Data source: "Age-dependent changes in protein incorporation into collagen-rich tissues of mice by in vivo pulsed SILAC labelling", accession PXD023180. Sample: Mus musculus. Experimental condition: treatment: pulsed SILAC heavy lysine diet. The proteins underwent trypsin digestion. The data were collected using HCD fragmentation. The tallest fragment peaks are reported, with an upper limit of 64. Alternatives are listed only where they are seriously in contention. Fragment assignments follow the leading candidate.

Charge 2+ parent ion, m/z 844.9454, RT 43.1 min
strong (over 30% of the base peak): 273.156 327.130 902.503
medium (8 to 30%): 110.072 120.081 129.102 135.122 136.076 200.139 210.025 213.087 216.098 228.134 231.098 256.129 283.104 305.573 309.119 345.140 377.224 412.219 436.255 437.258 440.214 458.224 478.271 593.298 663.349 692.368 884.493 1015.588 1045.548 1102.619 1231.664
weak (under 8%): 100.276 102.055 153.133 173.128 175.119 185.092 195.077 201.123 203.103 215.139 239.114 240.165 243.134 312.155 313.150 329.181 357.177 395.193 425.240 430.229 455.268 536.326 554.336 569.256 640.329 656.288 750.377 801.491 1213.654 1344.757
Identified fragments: y(1) +K(+6.02) (153.13), y(2) +S (240.17), y(3) +H (377.22), y(4) +T (478.27), y(5) +D (593.30), y(6) +V (692.37), y(8) +PL (902.50), y(9) +L (1015.59), y(10) +S (1102.62), y(11) +E (1231.66), y(12) +L (1344.76), b(2) +ET (231.10), b(3) +N (345.14), b(4) +L (458.22), y(1)-18 (135.12), y(8)-18 (884.49), y(11)-18 (1213.65), b(2)-18 (213.09), b(3)-18 (327.13), b(4)-18 (440.21), b(5)-18 (569.26), b(6)-18 (656.29), a(1) (102.06), a(2) (203.10), a(4) (430.23), int SL-28 (173.13), int NL-28 (200.14), int SL (201.12), int LE-28 (215.14), int TN (216.10), int NL (228.13), int TH (239.11), int LE (243.13), int TNL (329.18), int NLE (357.18), int PLVD (425.24), int PLVDTH (663.35), H immonium (110.07)
Candidates, best first:
1. ETNLESLPLVDTHSK(+6.02), probability 99%
Theoretical neutral mass: 1687.8724 Da
Share of listed intensity explained: 66%
Bonds covered: 12 of 14
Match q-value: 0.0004
Protein: Vimentin (Vim, P20152)
Taxon: Mus musculus